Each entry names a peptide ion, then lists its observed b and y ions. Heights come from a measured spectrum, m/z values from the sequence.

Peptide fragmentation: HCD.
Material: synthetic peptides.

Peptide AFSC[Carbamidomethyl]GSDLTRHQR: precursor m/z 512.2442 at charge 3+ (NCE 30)
175.119 [0.05] <y1>; 219.113 [0.10] <b2>; 306.145 [0.02] <b3>; 405.738 [0.06] <y6 2+>; 440.236 [0.03] <y3>; 535.279 [0.22] <y9 2+>
615.294 [0.23] <y10 2+>; 658.810 [1.00] <y11 2+>; 732.344 [0.06] <y12 2+>

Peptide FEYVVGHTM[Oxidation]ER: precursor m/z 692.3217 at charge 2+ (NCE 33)
175.119 [0.35] <y1>; 277.118 [1.00] <b2>; 373.666 [0.08] <y6 2+>; 423.200 [0.14] <y7 2+>; 440.182 [0.76] <b3>; 451.197 [0.05] <y3>
472.735 [0.16] <y8 2+>; 539.250 [0.20] <b4>; 552.245 [0.12] <y4>; 554.266 [0.23] <y9 2+>; 618.788 [0.09] <y10 2+>; 689.304 [0.18] <y5>
746.325 [0.60] <y6>; 832.399 [0.08] <b7>; 845.393 [0.49] <y7>; 944.462 [0.21] <y8>; 1107.525 [0.14] <y9>

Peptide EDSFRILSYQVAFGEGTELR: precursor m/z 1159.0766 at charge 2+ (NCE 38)
175.119 [0.90] <y1>; 288.203 [0.82] <y2>; 332.109 [0.16] <b3>; 575.315 [0.55] <y5>; 635.278 [0.21] <b5>; 704.357 [0.07] <y6>
761.379 [0.16] <y7>; 861.446 [0.06] <b7>; 908.447 [0.21] <y8>; 979.484 [0.36] <y9>; 1037.042 [1.00] <y18 2+>; 1078.553 [0.23] <y10>
1094.555 [0.07] <y19 2+>; 1206.611 [0.15] <y11>; 1239.600 [0.15] <b10>; 1369.675 [0.16] <y12>; 1409.706 [0.05] <b12>; 1456.707 [0.29] <y13>
1569.791 [0.18] <y14>

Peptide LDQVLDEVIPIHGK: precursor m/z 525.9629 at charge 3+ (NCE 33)
147.113 [0.14] <y1>; 204.134 [0.09] <y2>; 229.118 [0.18] <b2>; 276.169 [0.20] <y5 2+>; 332.711 [0.03] <y6 2+>; 341.193 [0.28] <y3>
357.177 [0.18] <b3>; 454.277 [0.05] <y4>; 456.245 [0.14] <b4>; 551.330 [1.00] <y5>; 560.822 [0.03] <y10 2+>; 569.329 [0.04] <b5>
610.356 [0.03] <y11 2+>; 664.414 [0.20] <y6>; 674.385 [0.02] <y12 2+>; 684.356 [0.07] <b6>; 731.899 [0.03] <y13 2+>; 763.482 [0.04] <y7>
813.399 [0.12] <b7>; 892.525 [0.04] <y8>; 912.467 [0.06] <b8>; 1007.552 [0.06] <y9>; 1120.636 [0.05] <y10>

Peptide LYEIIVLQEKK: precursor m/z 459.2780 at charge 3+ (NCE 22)
147.113 [0.04] <y1>; 275.208 [0.05] <y2>; 277.155 [0.21] <b2>; 323.200 [0.03] <y5 2+>; 372.734 [0.04] <y6 2+>; 404.250 [0.03] <y3>
406.197 [0.10] <b3>; 429.276 [0.09] <y7 2+>; 485.818 [0.14] <y8 2+>; 519.281 [0.03] <b4>; 532.309 [0.07] <y4>; 550.340 [1.00] <y9 2+>
631.871 [0.85] <y10 2+>; 632.365 [0.60] <b5>; 645.393 [0.12] <y5>; 731.434 [0.04] <b6>; 744.461 [0.09] <y6>; 857.545 [0.09] <y7>

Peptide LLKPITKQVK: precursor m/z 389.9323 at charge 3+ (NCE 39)
147.113 [0.52] <y1>; 227.175 [0.04] <b2>; 246.181 [0.18] <y2>; 374.240 [0.37] <y3>; 407.263 [0.63] <y7 2+>; 452.323 [0.04] <b4>
471.311 [0.18] <y8 2+>; 502.335 [0.31] <y4>; 603.382 [0.89] <y5>; 716.466 [0.38] <y6>; 813.519 [1.00] <y7>

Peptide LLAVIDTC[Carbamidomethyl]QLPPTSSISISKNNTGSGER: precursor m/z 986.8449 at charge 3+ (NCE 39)
175.119 [0.60] <y1>; 181.095 [0.07] <y3 2+>; 227.175 [1.00] <b2>; 298.213 [0.82] <b3>; 397.281 [0.12] <b4>; 606.284 [0.14] <y6>
720.327 [0.09] <y7>; 725.368 [0.07] <y14 2+>; 834.370 [0.12] <y8>; 867.935 [0.11] <y17 2+>; 916.461 [0.69] <y18 2+>; 962.465 [0.17] <y9>
1049.497 [0.30] <y10>; 1162.581 [0.10] <y11>; 1249.613 [0.29] <y12>; 1362.697 [0.10] <y13>; 1449.729 [0.13] <y14>; 1734.862 [0.22] <y17>
1831.914 [0.12] <y18>

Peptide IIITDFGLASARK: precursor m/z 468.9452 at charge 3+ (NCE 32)
147.113 [0.04] <y1>; 227.175 [0.61] <b2>; 231.145 [0.02] <y4 2+>; 266.664 [0.05] <y5 2+>; 303.214 [0.03] <y2>; 323.206 [0.04] <y6 2+>
340.259 [0.02] <b3>; 351.716 [0.08] <y7 2+>; 374.251 [0.08] <y3>; 425.251 [0.41] <y8 2+>; 441.307 [0.01] <b4>; 461.283 [0.47] <y4>
482.764 [0.25] <y9 2+>; 532.320 [0.98] <y5>; 533.288 [0.63] <y10 2+>; 556.334 [0.04] <b5>; 589.830 [0.56] <y11 2+>; 645.404 [0.28] <y6>
702.426 [1.00] <y7>; 760.424 [0.03] <b7>; 849.494 [0.51] <y8>; 964.521 [0.61] <y9>; 1065.569 [0.46] <y10>; 1178.653 [0.01] <y11>

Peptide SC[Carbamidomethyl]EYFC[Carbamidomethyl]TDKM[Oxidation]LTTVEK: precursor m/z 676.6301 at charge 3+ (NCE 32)
147.113 [1.00] <y1>; 248.070 [0.79] <b2>; 276.155 [0.48] <y2>; 375.224 [0.17] <y3>; 377.113 [0.40] <b3>; 476.271 [0.19] <y4>
483.270 [0.09] <y8 2+>; 540.784 [0.05] <y9 2+>; 577.319 [0.28] <y5>; 591.308 [0.14] <y10 2+>; 671.323 [0.47] <y11 2+>; 690.403 [0.17] <y6>
744.857 [0.45] <y12 2+>; 826.389 [0.44] <y13 2+>; 837.439 [0.14] <y7>; 890.910 [0.21] <y14 2+>; 1080.561 [0.12] <y9>; 1181.608 [0.15] <y10>
1341.639 [0.06] <y11>

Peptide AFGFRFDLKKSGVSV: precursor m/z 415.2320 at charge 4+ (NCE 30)
118.086 [0.78] <y1>; 205.118 [1.00] <y2>; 219.113 [0.25] <b2>; 352.719 [0.05] <y7 2+>; 409.261 [0.66] <y8 2+>; 480.605 [0.16] <y13 3+>
529.628 [0.20] <y14 3+>; 540.308 [0.10] <y10 2+>; 576.335 [0.28] <y6>; 618.359 [0.68] <y11 2+>; 691.893 [0.34] <y12 2+>; 704.430 [0.24] <y7>
720.404 [0.22] <y13 2+>; 727.401 [0.06] <b13 2+>; 841.399 [0.09] <b7>

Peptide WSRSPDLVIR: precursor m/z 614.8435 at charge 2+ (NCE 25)
175.119 [0.42] <y1>; 274.119 [0.05] <b2>; 288.203 [0.03] <y2>; 430.220 [0.13] <b3>; 471.246 [0.07] <b8 2+>; 478.288 [0.05] <y8 2+>
500.355 [1.00] <y4>; 517.252 [0.05] <b4>; 521.804 [0.03] <y9 2+>; 527.788 [0.03] <b9 2+>; 614.305 [0.17] <b5>; 712.435 [0.10] <y6>
729.331 [0.96] <b6>; 799.467 [0.19] <y7>; 842.416 [0.05] <b7>; 941.484 [0.12] <b8>; 1054.568 [0.25] <b9>

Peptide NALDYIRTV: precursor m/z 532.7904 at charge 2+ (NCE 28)
118.086 [0.02] <y1>; 186.087 [0.37] <b2>; 219.134 [0.03] <y2>; 299.171 [0.24] <b3>; 326.195 [0.01] <y5 2+>; 375.235 [0.11] <y3>
414.198 [0.05] <b4>; 440.250 [0.02] <y7 2+>; 474.251 [0.01] <b8 2+>; 488.319 [0.16] <y4>; 577.262 [0.01] <b5>; 651.382 [0.38] <y5>
766.409 [1.00] <y6>; 846.447 [0.02] <b7>; 879.493 [0.79] <y7>; 950.531 [0.05] <y8>

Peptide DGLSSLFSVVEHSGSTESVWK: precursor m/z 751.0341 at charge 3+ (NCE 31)
147.113 [0.11] <y1>; 173.056 [0.13] <b2>; 286.140 [0.38] <b3>; 333.192 [0.29] <y2>; 373.172 [0.18] <b4>; 432.261 [0.03] <y3>
460.204 [0.04] <b5>; 519.293 [0.07] <y4>; 559.267 [0.09] <y10 2+>; 573.288 [0.04] <b6>; 623.789 [0.05] <y11 2+>; 673.323 [0.14] <y12 2+>
720.356 [0.02] <b7>; 722.857 [0.11] <y13 2+>; 766.373 [0.35] <y14 2+>; 839.907 [0.75] <y15 2+>; 893.436 [0.10] <y8>; 896.449 [0.29] <y16 2+>
939.965 [0.52] <y17 2+>; 980.468 [0.18] <y9>; 983.481 [1.00] <y18 2+>; 1117.527 [0.18] <y10>; 1246.570 [0.11] <y11>; 1345.638 [0.12] <y12>
1531.739 [0.03] <y14>